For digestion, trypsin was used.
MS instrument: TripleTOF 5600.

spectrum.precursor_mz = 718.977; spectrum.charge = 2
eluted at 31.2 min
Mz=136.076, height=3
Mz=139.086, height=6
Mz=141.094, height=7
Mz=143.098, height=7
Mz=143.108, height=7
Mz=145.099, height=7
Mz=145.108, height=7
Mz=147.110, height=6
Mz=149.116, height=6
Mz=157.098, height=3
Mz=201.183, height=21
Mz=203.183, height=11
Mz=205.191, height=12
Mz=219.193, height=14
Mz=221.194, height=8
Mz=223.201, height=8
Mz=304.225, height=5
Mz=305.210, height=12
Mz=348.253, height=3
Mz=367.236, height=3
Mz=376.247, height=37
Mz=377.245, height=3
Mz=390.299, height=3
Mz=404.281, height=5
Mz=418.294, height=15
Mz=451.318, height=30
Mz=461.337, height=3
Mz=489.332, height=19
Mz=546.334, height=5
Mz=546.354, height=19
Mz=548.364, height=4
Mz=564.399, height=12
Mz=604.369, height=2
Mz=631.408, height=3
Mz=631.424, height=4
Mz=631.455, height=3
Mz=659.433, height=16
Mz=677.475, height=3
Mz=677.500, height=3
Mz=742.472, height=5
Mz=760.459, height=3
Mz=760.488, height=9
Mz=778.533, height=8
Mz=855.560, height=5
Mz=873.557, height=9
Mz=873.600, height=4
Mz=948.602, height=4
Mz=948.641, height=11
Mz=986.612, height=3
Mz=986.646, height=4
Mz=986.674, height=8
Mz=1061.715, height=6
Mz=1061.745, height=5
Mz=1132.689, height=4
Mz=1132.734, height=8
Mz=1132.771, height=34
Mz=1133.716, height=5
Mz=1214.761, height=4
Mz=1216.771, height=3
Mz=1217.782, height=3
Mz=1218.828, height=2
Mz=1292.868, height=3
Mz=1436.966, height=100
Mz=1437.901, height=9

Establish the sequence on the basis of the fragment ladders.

The neutral mass is 1435.939 Da for the 2+ precursor at m/z 718.977.

y ions: C-terminus first, starting mass water plus a proton (19.018):
y1 451.318: +432.300 = K(+304.21)
y2 564.399: +113.081 = L/I
y3 677.475: +113.076 = L/I
y4 778.533: +101.058 = T
y6 948.641: +170.108 = tentatively A + V, or G + L/I, order unknown
y7 1061.715: +113.074 = L/I
Step from the last y ion to MH+: 375.23 = A with the terminal +304.21

Start at 1.007 (a proton) and follow the b series from the N-terminus:
b1 376.247: +375.240 = A with the terminal +304.21
b2 489.332: +113.085 = L/I
b3 546.354: +57.022 = G
b4 659.433: +113.079 = L/I
b5 760.488: +101.055 = T
b6 873.557: +113.069 = L/I
b7 986.646: +113.089 = L/I
What remains between the final b ion and the whole peptide (MH+, less water)? 432.29 = K(+304.21)

The matched peptide reads [iTRAQ8plex]-ALGITLIK[iTRAQ8plex] and has a calculated mass of 1435.959 Da. The ladders do not distinguish L from I.

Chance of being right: 0.90
Fragment annotation: y1 451.318 | y2 564.399 | y3 677.475 | y4 778.533 | y6 948.641 | y7 1061.715 | b1 376.247 | b2 489.332 | b3 546.354 | b4 659.433 | b5 760.488 | b6 873.557 | b7 986.646 | y5-18 873.600 | b5-18 742.472 | b6-18 855.560 | a1 348.253 | a2 461.337 | prec 1436.966 | cleaved tag 305.210